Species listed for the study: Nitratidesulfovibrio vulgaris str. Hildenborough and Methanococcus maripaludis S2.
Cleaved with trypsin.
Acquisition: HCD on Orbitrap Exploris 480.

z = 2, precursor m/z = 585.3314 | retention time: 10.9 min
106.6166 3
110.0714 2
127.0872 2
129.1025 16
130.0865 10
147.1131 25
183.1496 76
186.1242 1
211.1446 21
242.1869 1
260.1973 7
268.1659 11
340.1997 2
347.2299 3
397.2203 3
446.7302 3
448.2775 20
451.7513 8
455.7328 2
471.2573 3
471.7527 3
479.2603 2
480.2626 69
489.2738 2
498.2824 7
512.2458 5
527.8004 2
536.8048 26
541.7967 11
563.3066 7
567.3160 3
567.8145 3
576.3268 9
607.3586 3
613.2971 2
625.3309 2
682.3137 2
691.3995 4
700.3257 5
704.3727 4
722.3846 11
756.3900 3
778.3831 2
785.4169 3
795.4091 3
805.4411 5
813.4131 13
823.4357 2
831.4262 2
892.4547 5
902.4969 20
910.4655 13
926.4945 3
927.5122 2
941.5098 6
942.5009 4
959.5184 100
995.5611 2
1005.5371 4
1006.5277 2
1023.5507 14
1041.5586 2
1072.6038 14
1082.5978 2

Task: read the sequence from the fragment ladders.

In neutral form, the 2+ precursor at m/z 585.3314 has a mass of 1168.648 Da.

y ions, from the C-terminus, starting at water plus a proton (19.018):
y1 147.1131: +128.0953 = K
y2 260.1973: +113.0842 = L/I
y3 347.2299: +87.0326 = S
y4 448.2775: +101.0476 = T
y5 563.3066: +115.0291 = D
y6 691.3995: +128.0929 = K
y7 805.4411: +114.0416 = N
y8 902.4969: +97.0558 = P
y9 959.5184: +57.0215 = G
y10 1072.6038: +113.0854 = L/I
Taking the last y ion from MH+ leaves 97.05 = P

b series | from N-terminus | start H+ (1.007):
b2 211.1446: +210.1373 = maybe L/I + P; order not shown
b3 268.1659: +57.0213 = G
b5 479.2603: +211.0944 = maybe N + P; order not shown
b6 607.3586: +128.0983 = K
b7 722.3846: +115.0260 = D
b8 823.4357: +101.0511 = T
b9 910.4655: +87.0298 = S
b10 1023.5507: +113.0852 = L/I
How far from the last b ion to MH+ minus water? 128.09 = K

The peptide PIGPNKDTSIK is the match, with a theoretical mass of 1168.645 Da. The mass differences alone cannot distinguish L from I.

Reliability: very strong
Peak assignments: y9 959.5184; a2 183.1496; y9^2+ 480.2626; y10^2+ 536.8048; y1 147.1131; b2 211.1446; y8 902.4969; y4 448.2775; y1-18 129.1025; b10 1023.5507; y10 1072.6038; b9 910.4655; b7 722.3846; b3 268.1659; y1-17 130.0865; parent-18^2+ 576.3268; y8^2+ 451.7513; y5 563.3066; y2 260.1973; y9-18 941.5098; y7 805.4411; b9-18 892.4547; y6 691.3995; b10-18 1005.5371; b7-18 704.3727; y9-17^2+ 471.7527; b9-18^2+ 446.7302; b6 607.3586; y3 347.2299; y9-18^2+ 471.2573; internal GPNK 397.2203; a10 995.5611; b8 823.4357; b9^2+ 455.7328; b10-17 1006.5277; b5 479.2603; internal PNK 340.1997; y10-18^2+ 527.8004; y2-18 242.1869